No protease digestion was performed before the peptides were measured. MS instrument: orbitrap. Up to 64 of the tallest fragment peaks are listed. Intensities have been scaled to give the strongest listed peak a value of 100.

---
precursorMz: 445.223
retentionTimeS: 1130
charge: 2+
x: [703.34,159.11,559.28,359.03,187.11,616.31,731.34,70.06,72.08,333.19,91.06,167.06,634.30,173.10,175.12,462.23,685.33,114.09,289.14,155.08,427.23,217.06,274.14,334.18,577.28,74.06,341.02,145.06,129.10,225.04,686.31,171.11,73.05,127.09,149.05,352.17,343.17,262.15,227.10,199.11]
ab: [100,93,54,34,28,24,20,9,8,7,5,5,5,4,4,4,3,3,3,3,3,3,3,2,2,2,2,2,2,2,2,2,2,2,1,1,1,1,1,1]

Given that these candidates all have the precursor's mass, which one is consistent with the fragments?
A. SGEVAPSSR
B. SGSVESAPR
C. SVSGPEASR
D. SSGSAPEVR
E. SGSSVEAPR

SVSGPEASR, candidate C.

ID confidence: near certain, 99%
Assigned peaks: 70.06 imm P | 72.08 imm V | 127.09 internal-GP-CO | 145.06 internal-SG | 155.08 internal-GP | 159.11 a2 | 175.12 y1 | 187.11 b2 | 199.11 internal-PE-CO | 227.10 internal-PE | 262.15 y2 | 274.14 b3 | 333.19 y3 | 343.17 y7-H2O^2 | 352.17 y7^2 | 462.23 y4 | 559.28 y5 | 616.31 y6 | 685.33 y7-H2O | 686.31 y7-NH3 | 703.34 y7